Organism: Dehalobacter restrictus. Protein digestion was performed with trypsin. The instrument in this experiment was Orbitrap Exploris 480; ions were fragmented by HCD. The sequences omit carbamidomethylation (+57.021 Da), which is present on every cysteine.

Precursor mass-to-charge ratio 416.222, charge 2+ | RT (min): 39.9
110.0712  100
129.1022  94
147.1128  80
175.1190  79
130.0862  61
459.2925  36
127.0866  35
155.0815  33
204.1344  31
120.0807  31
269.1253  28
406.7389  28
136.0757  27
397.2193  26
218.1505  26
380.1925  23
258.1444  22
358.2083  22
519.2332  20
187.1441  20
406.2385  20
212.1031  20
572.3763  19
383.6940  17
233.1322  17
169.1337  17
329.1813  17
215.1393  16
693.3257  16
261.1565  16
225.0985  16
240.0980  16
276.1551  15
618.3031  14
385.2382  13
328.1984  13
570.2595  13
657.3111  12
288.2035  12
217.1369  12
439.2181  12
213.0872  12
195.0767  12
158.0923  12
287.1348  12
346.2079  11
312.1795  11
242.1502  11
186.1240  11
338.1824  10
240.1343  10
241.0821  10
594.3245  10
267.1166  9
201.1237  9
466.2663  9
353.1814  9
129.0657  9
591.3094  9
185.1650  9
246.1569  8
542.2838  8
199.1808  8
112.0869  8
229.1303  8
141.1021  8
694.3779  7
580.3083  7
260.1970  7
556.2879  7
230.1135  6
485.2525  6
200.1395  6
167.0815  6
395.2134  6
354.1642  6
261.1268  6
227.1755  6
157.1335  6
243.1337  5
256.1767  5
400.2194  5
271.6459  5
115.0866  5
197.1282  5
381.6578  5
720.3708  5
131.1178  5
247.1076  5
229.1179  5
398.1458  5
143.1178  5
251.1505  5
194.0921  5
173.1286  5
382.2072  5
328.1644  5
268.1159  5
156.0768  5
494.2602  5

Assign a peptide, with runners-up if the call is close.
1) HSLFAEK (confidence 98%)

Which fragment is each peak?
147.11 y_1, 276.16 y_2, 494.26 y_4, 694.38 y_6, 225.10 b_2, 338.18 b_3, 485.25 b_4, 556.29 b_5, 129.10 y_1-H2O, 130.09 y_1-NH3, 258.14 y_2-H2O, 329.18 y_3-H2O, 110.07 imm(H), 120.08 imm(F)

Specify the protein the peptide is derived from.
Anthranilate synthase (GQ588_07245, A0A857DHQ5), residues 661 to 667.

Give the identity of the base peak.
The m/z 110.0712 peak is imm(H), meaning the immonium ion of histidine.